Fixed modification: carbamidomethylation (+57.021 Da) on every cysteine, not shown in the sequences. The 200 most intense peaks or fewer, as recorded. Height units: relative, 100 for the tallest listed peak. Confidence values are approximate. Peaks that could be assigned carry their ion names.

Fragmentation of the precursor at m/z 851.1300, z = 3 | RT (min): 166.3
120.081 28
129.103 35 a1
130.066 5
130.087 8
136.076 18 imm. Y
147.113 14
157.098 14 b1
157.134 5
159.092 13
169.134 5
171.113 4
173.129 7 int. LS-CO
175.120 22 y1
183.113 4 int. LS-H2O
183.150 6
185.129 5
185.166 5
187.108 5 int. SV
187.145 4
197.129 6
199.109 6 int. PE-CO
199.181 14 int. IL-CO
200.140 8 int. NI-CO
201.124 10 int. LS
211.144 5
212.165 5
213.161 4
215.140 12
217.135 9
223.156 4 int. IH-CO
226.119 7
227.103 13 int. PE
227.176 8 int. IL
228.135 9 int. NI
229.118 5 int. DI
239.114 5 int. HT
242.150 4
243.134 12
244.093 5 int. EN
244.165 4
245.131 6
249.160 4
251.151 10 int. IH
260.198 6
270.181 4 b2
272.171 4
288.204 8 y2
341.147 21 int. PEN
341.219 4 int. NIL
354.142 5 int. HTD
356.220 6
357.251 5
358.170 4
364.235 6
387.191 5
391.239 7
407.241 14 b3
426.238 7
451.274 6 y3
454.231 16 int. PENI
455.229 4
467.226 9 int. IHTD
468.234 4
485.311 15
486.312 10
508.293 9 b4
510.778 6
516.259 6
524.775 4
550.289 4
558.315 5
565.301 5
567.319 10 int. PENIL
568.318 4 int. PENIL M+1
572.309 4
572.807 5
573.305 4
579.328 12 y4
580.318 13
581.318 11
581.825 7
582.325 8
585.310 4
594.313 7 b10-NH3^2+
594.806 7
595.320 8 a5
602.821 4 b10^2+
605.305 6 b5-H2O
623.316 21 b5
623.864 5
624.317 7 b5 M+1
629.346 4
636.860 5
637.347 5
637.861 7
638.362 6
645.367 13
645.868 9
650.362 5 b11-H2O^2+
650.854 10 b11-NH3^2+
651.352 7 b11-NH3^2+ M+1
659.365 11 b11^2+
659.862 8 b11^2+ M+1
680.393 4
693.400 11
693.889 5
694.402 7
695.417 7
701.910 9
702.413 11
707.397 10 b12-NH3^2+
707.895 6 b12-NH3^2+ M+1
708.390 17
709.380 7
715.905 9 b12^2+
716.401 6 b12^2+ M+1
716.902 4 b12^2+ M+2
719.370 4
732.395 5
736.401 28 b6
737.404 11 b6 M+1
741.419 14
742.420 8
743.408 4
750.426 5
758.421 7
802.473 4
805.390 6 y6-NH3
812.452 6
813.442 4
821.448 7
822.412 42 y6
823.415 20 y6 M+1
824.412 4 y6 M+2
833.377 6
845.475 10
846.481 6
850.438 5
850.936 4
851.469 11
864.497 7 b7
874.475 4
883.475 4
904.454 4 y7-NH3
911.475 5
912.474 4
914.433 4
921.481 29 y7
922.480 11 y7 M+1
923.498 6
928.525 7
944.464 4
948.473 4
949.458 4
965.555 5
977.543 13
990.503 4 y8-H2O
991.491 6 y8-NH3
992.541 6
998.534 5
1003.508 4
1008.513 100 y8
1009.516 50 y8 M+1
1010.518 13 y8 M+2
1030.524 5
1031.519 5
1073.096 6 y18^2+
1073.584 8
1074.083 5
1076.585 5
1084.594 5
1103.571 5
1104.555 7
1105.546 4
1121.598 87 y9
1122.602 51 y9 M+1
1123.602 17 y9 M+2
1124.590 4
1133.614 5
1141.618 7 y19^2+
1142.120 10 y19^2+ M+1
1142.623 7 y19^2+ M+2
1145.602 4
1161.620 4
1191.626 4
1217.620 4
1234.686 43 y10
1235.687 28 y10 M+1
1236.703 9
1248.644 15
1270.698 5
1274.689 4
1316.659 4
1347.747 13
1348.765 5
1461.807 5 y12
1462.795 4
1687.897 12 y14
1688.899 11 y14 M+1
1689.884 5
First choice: (+43.01)-IIHTDIKPENILLSVNEQYIR (prob. 99%)
PTMs: carbamylation on the N-terminus
Formula: C114H187N31O35
Calculated monoisotopic mass: 2550.3806 Da
Intensity explained: 57%
Observed mass: 2550.368 Da
Residues the ladder does not order: P8-E9, N16-E17

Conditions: The specimen is from Homo sapiens. Recorded for this sample: run type: fraction series; strain: HEK293; material: cells; dose: 250 µg peptide; fraction: 03. Digestion protease: trypsin. Note that fragmentation was by HCD.